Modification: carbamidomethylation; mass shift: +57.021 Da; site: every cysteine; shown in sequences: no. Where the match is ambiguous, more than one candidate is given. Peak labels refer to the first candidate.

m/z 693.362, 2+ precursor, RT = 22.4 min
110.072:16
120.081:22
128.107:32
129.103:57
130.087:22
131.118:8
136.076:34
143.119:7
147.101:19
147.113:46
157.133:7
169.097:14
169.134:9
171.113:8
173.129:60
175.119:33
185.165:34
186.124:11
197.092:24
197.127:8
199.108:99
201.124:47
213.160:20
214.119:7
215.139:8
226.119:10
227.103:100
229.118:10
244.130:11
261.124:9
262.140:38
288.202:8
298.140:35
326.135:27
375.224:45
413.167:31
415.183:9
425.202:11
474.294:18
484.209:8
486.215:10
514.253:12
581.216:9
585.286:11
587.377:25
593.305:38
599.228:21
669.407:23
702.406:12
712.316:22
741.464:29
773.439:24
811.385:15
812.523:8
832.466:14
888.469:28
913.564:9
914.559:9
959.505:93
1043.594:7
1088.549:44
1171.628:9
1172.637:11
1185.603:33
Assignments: 129.103 y1-18, 130.087 y1-17, 147.113 y1, 173.129 a2, 201.124 b2, 244.130 y2-18, 262.140 y2, 298.140 internal PEA, 375.224 y3, 413.167 internal PEAD, 415.183 internal DADL, 474.294 y4, 587.377 y5, 593.305 y11^2+, 599.228 internal PEADAD, 702.406 y6, 773.439 y7, 888.469 y8, 959.505 y9, 1088.549 y10, 1185.603 y11
Peptide: VTPEADADLVLDK [confident, 99%]
Modifications: none
Molecular formula: C60H100N14O23
Monoisotopic mass: 1384.7086 Da
Intensity explained: 48%
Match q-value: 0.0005
Precursor neutral mass: 1384.709 Da
Order taken from the database: V1-T2

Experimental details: Proteolysis was carried out with trypsin. These spectra were measured on Q Exactive.